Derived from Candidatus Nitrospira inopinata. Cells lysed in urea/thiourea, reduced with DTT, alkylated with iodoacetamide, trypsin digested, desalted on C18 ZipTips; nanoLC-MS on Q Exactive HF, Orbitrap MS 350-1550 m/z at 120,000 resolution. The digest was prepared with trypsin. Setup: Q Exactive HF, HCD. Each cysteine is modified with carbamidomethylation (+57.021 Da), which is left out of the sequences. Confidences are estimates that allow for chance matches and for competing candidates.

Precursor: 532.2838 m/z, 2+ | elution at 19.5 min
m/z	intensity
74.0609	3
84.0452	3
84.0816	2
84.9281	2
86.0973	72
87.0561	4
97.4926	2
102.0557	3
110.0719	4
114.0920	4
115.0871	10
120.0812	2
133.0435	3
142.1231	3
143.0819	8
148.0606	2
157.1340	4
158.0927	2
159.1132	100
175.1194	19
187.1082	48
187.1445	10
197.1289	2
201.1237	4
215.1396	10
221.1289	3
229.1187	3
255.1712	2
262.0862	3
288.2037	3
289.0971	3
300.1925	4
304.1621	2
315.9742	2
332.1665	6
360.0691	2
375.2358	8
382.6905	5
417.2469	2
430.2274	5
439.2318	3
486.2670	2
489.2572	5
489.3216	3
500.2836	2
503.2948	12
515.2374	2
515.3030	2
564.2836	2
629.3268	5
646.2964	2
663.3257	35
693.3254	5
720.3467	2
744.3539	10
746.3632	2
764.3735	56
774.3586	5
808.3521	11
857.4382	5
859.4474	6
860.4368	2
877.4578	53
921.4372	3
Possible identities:
1. SVLTCQSIR - 0.99
Error: +3.6 ppm
Matched intensity: 79%
Cleavages seen: 7 of 8
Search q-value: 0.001
Protein match: DNA-directed RNA polymerase subunit beta' (rpoC, A0A0S4KU45)
Location: 866-874
Protein's organism: Candidatus Nitrospira
Observed mass: 1062.553 Da
Order not fixed by the main ion series: S1-V2
Explained peaks: 159.11 a2, 86.10 imm. L/I, 764.37 y6, 877.46 y7, 187.11 b2, 663.33 y5, 175.12 y1, 503.29 y4, 215.14 internal LT, 187.14 internal LT-28, 375.24 y3, 332.17 y5(2+), 859.45 y7-18, 430.23 y7-18(2+), 382.69 y6(2+), 300.19 b3, 201.12 internal SI, 133.04 imm. C(cam), 288.20 y2, 74.06 imm. T, 262.09 internal TC, 439.23 y7(2+), 84.05 imm. Q-17, 289.10 internal CQ, 746.36 y6-18, 158.09 y1-17, 860.44 y7-17, 486.27 y4-17, 646.30 y5-17, 197.13 internal LT-18